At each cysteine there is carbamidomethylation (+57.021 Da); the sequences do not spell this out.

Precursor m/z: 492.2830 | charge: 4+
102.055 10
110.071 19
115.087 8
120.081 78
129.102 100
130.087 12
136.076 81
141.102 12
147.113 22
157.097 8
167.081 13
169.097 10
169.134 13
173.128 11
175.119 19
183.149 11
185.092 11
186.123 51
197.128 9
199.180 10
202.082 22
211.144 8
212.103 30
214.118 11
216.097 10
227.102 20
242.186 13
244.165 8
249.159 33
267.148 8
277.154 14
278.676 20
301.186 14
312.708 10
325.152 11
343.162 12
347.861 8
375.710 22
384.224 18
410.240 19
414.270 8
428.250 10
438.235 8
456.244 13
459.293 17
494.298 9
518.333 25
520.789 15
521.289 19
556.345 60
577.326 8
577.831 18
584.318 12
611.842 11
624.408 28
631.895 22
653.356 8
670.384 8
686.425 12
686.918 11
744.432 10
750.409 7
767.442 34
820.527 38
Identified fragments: 129.102 [y1-H2O]; 136.076 [Y immonium]; 556.345 [y5]; 767.442 [y7]; 249.159 [a2]; 518.333 [b4]; 147.113 [y1]; 375.710 [y7-NH3++]; 278.676 [y5++]; 521.289 [y15+++]; 410.240 [int. PPSK]; 384.224 [y7++]; 459.293 [y4]; 277.154 [b2]; 456.244 [b8-NH3++]; 130.087 [y1-NH3]; 343.162 [int. PSAS]; 611.842 [y12++]; 102.055 [E immonium]; 744.432 [b6]; 670.384 [y6]; 653.356 [y6-NH3]; 750.409 [y7-NH3]
ID: YLKLPEPSASLPNPPSKK (almost certain)
Mods: none; Molecular formula: C91H148N22O26; Error: +4.8 ppm; Protein match: Ribonuclease H2 subunit B (RNASEH2B, Q5TBB1); Protein positions: 231-248; Measured neutral mass: 1965.103 Da

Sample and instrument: Sample origin: Homo sapiens. Proteolysis: trypsin. Fragmentation by HCD.